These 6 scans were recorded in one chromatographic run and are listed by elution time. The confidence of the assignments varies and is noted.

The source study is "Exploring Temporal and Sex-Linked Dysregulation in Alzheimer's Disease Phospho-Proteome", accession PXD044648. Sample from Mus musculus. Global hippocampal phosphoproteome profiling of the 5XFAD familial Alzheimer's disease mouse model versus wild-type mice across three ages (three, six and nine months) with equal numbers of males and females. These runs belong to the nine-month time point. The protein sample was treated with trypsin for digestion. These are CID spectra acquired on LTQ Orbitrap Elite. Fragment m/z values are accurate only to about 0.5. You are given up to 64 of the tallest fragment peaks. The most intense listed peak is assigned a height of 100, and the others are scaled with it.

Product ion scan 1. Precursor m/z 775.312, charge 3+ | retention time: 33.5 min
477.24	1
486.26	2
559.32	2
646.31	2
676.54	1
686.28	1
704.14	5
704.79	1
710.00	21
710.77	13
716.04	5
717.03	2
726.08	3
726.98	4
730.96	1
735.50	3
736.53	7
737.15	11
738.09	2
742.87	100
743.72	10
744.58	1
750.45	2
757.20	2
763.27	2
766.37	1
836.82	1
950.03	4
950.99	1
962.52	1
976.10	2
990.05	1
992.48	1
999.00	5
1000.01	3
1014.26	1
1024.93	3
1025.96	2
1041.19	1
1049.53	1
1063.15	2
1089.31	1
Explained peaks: y17(2+) 999.00; b13(2+) 735.50; b18(2+) 1024.93; y7-H3PO4 757.20; y13-H3PO4(2+) 710.00; y17-H3PO4(2+) 950.03; b18-H3PO4(2+) 976.10; p-H3PO4(3+) 742.87
Candidate: AKKPES(+79.97)SKDSSEDES(+79.97)GPEEK (20%); or AKKPESS(+79.97)KDSSEDES(+79.97)GPEEK (15%); or AKKPESSKDSS(+79.97)EDES(+79.97)GPEEK (15%); or AKKPESSKDS(+79.97)SEDES(+79.97)GPEEK (15%); or something else (35%)
Too few site-determining ions to place the modification firmly.
Measured neutral mass: 2322.914 Da

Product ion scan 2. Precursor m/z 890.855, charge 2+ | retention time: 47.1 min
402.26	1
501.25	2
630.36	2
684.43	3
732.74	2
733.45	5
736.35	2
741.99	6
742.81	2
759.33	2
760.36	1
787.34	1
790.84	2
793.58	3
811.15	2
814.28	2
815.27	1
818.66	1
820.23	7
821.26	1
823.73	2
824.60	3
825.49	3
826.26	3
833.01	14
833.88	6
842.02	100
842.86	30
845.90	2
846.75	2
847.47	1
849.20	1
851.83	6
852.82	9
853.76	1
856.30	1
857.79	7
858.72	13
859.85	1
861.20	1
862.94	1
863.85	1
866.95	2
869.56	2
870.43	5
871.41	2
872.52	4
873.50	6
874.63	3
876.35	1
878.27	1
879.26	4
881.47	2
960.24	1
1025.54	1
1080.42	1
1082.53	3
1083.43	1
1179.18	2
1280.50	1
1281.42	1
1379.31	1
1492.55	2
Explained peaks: y6 630.36; y10 1082.53; y13(2+) 733.45; y8-H2O 870.43; y13-H3PO4(2+) 684.43; y14-H3PO4(2+) 741.99; p-H3PO4(2+) 842.02; y10 M+1 1083.43
Candidate: AEDS(+79.97)SEGHEEEVLGGR (60%); or AEDSS(+79.97)EGHEEEVLGGR (40%)
Too few site-determining ions to place the modification firmly.
Measured neutral mass: 1779.695 Da

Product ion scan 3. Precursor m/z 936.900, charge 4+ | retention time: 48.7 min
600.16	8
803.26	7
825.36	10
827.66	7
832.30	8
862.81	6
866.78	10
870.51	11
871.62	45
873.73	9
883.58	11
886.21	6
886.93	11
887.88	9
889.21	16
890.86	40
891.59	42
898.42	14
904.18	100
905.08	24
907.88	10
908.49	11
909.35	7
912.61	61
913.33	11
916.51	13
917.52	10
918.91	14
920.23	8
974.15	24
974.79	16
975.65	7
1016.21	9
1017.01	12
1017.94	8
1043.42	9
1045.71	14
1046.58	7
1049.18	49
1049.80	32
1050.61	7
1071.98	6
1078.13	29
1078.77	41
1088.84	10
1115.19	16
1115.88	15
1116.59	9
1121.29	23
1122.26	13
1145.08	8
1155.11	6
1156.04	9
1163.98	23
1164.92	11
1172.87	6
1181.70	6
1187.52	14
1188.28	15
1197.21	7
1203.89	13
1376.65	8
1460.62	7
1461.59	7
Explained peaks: y18(2+) 1071.98; y21(3+) 832.30; y24(2+) 1376.65; y26(2+) 1460.62; y27(3+) 1017.01; y28(3+) 1049.18; y30(3+) 1121.29; y31(3+) 1145.08; b7 600.16; b9 825.36; b18(2+) 866.78; b25-H3PO4(2+) 1197.21; y23(3+) or y7 889.21; y20(2+) or y32(3+) 1163.98; p-H3PO4(4+) 912.61
Candidate: LAAGAESPQPASGNS(+79.97)PSEDDRSKSAPTS(+79.97)PC(+57.02)DQELK (40%); or LAAGAESPQPAS(+79.97)GNSPSEDDRSKSAPTS(+79.97)PC(+57.02)DQELK (10%); or LAAGAES(+79.97)PQPASGNSPSEDDRSKSAPTS(+79.97)PC(+57.02)DQELK (10%); or LAAGAESPQPASGNS(+79.97)PSEDDRSKS(+79.97)APTSPC(+57.02)DQELK (5%); or something else (35%)
Too few site-determining ions to place the modification firmly.
Measured neutral mass: 3743.571 Da

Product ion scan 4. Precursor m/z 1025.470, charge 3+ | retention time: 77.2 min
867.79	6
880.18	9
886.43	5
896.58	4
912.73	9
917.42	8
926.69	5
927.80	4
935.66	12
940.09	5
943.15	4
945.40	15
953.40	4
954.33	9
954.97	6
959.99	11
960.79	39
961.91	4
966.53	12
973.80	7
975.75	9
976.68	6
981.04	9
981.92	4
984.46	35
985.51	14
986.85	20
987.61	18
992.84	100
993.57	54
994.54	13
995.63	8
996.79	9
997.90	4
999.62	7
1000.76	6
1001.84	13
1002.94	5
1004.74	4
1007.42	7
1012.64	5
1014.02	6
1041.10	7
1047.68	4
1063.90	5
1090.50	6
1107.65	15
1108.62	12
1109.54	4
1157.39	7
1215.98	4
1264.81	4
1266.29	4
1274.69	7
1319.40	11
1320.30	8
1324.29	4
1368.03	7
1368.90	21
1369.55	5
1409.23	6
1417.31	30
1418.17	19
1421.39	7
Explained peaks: y8 886.43; y17(2+) 984.46; y23(2+) 1319.40; y24(2+) 1368.90; y25(2+) 1417.31; y25(3+) 945.40; b10 1107.65; a9 966.53; y24(3+) or y25-H3PO4(3+) 912.73; y17-H3PO4(2+) or y16(2+) 935.66; p-H3PO4(3+) 992.84; b10 M+1 1108.62
Candidate: IKPVTENLVLPSHTGFC(+57.02)QS(+79.97)S(+79.97)GDEALSK (20%); or IKPVTENLVLPS(+79.97)HTGFC(+57.02)QSS(+79.97)GDEALSK (15%); or IKPVTENLVLPSHTGFC(+57.02)QS(+79.97)SGDEALS(+79.97)K (10%); or IKPVTENLVLPS(+79.97)HTGFC(+57.02)QSSGDEALS(+79.97)K (10%); or something else (45%)
Too few site-determining ions to place the modification firmly.
Measured neutral mass: 3073.388 Da

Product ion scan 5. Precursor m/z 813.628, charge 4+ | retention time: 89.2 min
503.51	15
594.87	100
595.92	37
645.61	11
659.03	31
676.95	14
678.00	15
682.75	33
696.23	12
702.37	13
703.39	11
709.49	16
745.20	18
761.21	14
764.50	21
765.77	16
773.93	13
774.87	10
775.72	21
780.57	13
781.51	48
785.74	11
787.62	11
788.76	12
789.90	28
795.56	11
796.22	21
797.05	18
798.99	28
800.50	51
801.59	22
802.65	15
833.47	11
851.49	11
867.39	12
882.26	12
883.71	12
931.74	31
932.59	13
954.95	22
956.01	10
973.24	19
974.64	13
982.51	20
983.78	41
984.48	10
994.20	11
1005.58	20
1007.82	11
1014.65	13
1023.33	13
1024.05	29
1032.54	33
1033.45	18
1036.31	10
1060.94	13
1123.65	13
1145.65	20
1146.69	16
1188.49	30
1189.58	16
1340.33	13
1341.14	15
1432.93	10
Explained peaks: y6 702.37; y10 1188.49; y10(2+) 594.87; y18(2+) 1060.94; b16(2+) 931.74; b18(2+) 1032.54; b20(2+) 1145.65; b23(2+) 1340.33; b14-H2O(2+) 800.50; b18-H3PO4(2+) 983.78; y15(2+) or b16-H3PO4(2+) 882.26; y10 M+1 1189.58
Candidate: KLES(+79.97)PPPSTNPFLEDETTPEMEELALEK (70%); or KLESPPPS(+79.97)TNPFLEDETTPEMEELALEK (15%); or KLESPPPST(+79.97)NPFLEDETTPEMEELALEK (5%)
Too few site-determining ions to place the modification firmly.
Measured neutral mass: 3250.483 Da

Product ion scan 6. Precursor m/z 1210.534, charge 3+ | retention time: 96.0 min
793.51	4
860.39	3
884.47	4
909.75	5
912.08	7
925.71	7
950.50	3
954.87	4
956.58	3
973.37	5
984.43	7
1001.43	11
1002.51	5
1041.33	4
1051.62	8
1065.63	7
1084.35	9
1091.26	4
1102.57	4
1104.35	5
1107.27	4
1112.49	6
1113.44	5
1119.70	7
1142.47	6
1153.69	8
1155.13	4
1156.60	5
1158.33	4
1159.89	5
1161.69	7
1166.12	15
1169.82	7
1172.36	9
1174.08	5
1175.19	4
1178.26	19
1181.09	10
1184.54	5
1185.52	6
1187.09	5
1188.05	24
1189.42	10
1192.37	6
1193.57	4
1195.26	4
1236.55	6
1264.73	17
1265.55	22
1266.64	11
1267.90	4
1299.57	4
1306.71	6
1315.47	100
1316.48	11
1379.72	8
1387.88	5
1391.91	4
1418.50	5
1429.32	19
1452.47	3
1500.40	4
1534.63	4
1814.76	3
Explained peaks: y22(2+) 1264.73; y23(2+) 1315.47; y25(2+) 1429.32; b9 1001.43; b10 1102.57; y11-H3PO4 1156.60; y11-H2O 1236.55; p-H3PO4(3+) 1178.26; b9 M+1 1002.51
Candidate: VNPYSVIDITPLQEDQPSS(+79.97)PDANT(+79.97)EEEGVGLR (70%); or VNPYSVIDITPLQEDQPS(+79.97)SPDANT(+79.97)EEEGVGLR (10%); or VNPYSVIDITPLQEDQPS(+79.97)S(+79.97)PDANTEEEGVGLR (10%)
Too few site-determining ions to place the modification firmly.
Measured neutral mass: 3628.580 Da